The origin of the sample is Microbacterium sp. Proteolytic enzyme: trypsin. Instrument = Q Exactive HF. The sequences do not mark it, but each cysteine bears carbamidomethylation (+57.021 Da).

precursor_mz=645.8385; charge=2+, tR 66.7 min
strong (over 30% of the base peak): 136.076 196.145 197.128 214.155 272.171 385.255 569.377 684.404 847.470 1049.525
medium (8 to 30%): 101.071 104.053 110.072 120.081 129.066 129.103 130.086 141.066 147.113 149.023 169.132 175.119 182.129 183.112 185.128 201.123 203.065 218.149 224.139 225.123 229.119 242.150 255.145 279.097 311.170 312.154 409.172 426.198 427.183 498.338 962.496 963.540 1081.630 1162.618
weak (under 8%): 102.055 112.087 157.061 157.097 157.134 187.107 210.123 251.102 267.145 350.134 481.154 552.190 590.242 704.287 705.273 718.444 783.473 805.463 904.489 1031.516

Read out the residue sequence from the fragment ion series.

Precursor neutral mass is 1289.662 Da (m/z 645.8385, charge state 2+).

Reading the y ions from the C-terminus, with water plus a proton (19.018) as the start:
y1 175.119: +156.101 = R
y2 272.171: +97.052 = P
y3 385.255: +113.084 = L/I
y4 498.338: +113.083 = L/I
y5 569.377: +71.039 = A
y6 684.404: +115.027 = D
y7 847.470: +163.066 = Y
y8 962.496: +115.026 = D
y9 1049.525: +87.029 = S
y10 1162.618: +113.093 = L/I
Final y -> MH+: 128.05 = Q

QLSDYDAILPR, calculated mass 1289.662 Da, is the peptide that was matched. The mass differences alone cannot distinguish L from I.

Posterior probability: 0.99
Fragment annotation: 175.12 [y1], 272.17 [y2], 385.26 [y3], 498.34 [y4], 569.38 [y5], 684.40 [y6], 847.47 [y7], 962.50 [y8], 1049.53 [y9], 1162.62 [y10], 242.15 [b2], 255.15 [y2-NH3], 1031.52 [y9-H2O], 224.14 [b2-H2O], 225.12 [b2-NH3], 311.17 [b3-H2O], 312.15 [b3-NH3], 426.20 [b4-H2O], 427.18 [b4-NH3], 590.24 [b5-NH3], 704.29 [b6-H2O], 705.27 [b6-NH3], 101.07 [a1], 214.16 [a2], 157.13 [int. AI-CO], 183.11 [int. LS-H2O], 185.13 [int. AI], 201.12 [int. LS], 203.07 [int. SD], 251.10 [int. DY-CO], 279.10 [int. DY], 350.13 [int. YDA], 481.15 [int. SDYD], 112.09 [immonium R-NH3], 136.08 [immonium Y]